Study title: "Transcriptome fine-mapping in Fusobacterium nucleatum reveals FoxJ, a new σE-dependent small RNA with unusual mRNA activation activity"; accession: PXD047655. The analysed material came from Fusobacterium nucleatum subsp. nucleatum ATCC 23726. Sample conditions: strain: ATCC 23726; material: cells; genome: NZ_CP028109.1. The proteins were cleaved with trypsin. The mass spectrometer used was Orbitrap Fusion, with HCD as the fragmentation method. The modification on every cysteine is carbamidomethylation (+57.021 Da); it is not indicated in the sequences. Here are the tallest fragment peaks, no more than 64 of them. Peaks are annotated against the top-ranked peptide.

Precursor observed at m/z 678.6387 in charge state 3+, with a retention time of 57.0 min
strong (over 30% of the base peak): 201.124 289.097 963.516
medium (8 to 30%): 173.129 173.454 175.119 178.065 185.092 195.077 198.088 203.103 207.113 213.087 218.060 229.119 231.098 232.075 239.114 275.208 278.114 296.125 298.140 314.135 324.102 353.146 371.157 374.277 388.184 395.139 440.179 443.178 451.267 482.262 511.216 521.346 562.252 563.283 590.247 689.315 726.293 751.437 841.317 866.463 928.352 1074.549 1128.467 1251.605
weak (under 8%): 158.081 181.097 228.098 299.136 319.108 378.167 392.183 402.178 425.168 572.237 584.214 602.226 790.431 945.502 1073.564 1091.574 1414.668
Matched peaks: {"275.21": "y2", "374.28": "y3", "521.35": "y4", "751.44": "y6", "866.46": "y7", "963.52": "y8", "482.26": "y8^2", "1091.57": "y9", "1251.61": "y10", "1414.67": "y11", "231.10": "b2", "945.50": "y8-H2O", "1073.56": "y9-H2O", "1074.55": "y9-NH3", "213.09": "b2-H2O", "314.14": "b3-H2O", "371.16": "b4-H2O", "602.23": "b6-H2O", "203.10": "a2", "289.10": "int GCA", "319.11": "int TGC", "378.17": "int TEF", "395.14": "int CAY", "443.18": "int PDTE", "590.25": "int PDTEF", "689.32": "int PDTEFV"}
Peptide call: ETTGCAYCQPDTEFVKK
Probability: 99%
Runners-up: none found
Modified residues: only the fixed ones; Precursor error: +3.6 ppm; Backbone bonds with an ion: 10 of 16; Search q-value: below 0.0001; Protein match: Pyruvate synthase (nifJ, D5RD18); Location: 633-649; Neutral mass: 2032.894 Da; Residues whose order the peaks leave open: E1-T2, T3-A6, T12-E13